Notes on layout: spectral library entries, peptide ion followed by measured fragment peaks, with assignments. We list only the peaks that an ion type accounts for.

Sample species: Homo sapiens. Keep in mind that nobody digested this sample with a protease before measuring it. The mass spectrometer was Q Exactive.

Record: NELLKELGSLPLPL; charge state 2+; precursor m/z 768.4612
(229.1545,1000) y(2), (357.1760,115) b(3), (1097.6256,63) b(10), (244.0929,62) b(2), (1079.6112,55) b(10)-18, (984.5350,46) b(9), (840.4819,45) b(7), (966.5232,45) b(9)-18
(439.2921,43) y(4), (470.2627,43) b(4), (211.1441,40) y(2)-18, (727.3973,37) b(6), (1307.7551,27) b(12), (1177.6427,27) b(11)-17, (1289.7557,21) b(12)-18, (227.1757,21) internal LL
(938.5523,18) y(9), (342.2389,18) y(3), (216.0980,18) a(2), (897.5122,17) b(8), (226.0828,16) b(2)-18
Confidence in the match: 0.99